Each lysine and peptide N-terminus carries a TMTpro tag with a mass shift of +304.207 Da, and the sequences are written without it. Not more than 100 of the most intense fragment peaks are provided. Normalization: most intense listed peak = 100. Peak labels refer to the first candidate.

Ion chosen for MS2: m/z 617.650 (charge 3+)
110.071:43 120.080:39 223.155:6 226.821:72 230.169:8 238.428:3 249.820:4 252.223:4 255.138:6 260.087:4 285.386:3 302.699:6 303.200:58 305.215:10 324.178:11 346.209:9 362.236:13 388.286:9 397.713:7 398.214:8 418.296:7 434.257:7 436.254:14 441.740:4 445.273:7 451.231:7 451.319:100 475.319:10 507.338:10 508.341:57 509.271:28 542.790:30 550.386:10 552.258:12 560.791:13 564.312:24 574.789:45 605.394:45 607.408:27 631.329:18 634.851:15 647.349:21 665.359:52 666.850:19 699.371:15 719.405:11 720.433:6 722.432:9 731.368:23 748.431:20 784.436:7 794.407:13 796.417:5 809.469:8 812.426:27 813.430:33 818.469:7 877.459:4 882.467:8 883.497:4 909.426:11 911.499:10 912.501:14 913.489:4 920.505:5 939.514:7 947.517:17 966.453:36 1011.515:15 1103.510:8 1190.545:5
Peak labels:
110.071,immonium H
120.080,immonium F
305.215,whole tag
324.178,y5-H2O++
418.296,b1
475.319,b2
552.258,y9++
647.349,y5-H2O
665.359,y5
720.433,a4
748.431,b4
794.407,y6
909.426,y7
966.453,y8
1103.510,y9
1190.545,y10
Sequence: LGWSHGDQ[Deamidated]EIFTR (confidence 99%)
PTMs: deamidation on Q8; Elemental formula: C77[13C]7H124N20[15N]2O25; Calculated monoisotopic mass: 1849.9284 Da; Intensity explained: 25%; Backbone bonds with an ion: 8 of 12; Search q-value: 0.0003; Measured neutral mass: 1849.928 Da; Order not fixed by the main ion series: E9-R13

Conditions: Protease used: trypsin. Instrument for these spectra: Orbitrap Fusion Lumos.